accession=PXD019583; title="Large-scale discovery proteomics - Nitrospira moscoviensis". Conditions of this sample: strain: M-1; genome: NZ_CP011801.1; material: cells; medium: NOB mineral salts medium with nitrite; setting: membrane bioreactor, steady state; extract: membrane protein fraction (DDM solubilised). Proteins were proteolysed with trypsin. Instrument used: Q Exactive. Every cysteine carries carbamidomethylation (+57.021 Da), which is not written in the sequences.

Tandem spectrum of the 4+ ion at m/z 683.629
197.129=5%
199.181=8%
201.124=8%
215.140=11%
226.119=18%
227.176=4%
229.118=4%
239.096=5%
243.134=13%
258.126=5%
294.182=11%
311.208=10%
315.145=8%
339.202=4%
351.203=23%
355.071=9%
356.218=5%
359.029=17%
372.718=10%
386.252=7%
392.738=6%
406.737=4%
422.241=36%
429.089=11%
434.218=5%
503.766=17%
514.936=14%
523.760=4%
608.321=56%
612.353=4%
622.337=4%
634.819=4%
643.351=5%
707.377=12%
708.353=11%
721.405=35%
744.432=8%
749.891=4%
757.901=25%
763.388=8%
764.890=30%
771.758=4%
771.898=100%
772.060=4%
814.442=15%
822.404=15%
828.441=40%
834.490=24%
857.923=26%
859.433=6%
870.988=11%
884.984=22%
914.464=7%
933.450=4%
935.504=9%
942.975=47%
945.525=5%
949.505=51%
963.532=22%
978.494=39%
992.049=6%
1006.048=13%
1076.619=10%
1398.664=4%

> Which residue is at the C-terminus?
Lysine, i.e. K.

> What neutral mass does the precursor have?
By the relation M = (m/z − 1.00728) × 4, M is 2730.487 Da.

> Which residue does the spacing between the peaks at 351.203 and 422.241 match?
Gap: 71.038 | Match: alanine (A) | Residue mass: 71.037

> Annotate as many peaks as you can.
{"197.129": "internal LT-H2O", "199.181": "internal IL-CO", "201.124": "internal SL", "215.140": "internal LT", "227.176": "internal IL", "243.134": "internal EI", "258.126": "internal WA", "294.182": "y(2)", "315.145": "internal WAG", "351.203": "y(3)", "356.218": "internal EIL", "386.252": "b(3)", "406.737": "b(7)(2+)", "422.241": "y(4)", "514.936": "b(13)(3+)", "608.321": "y(5)", "612.353": "b(5)", "643.351": "b(11)(2+)", "707.377": "b(12)(2+)", "721.405": "y(6)", "763.388": "b(13)-NH3(2+)", "771.898": "b(13)(2+)", "828.441": "b(14)(2+)", "834.490": "y(7)", "884.984": "b(15)(2+)", "945.525": "y(8)-H2O", "949.505": "b(16)(2+)", "963.532": "y(8)", "1006.048": "b(17)(2+)", "1076.619": "y(9)"}

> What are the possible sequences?
  TKRPESLTSREQEILELIWAGFK (confident)

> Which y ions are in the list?
y2, y3, y4, y5, y6, y7, y8 and y9.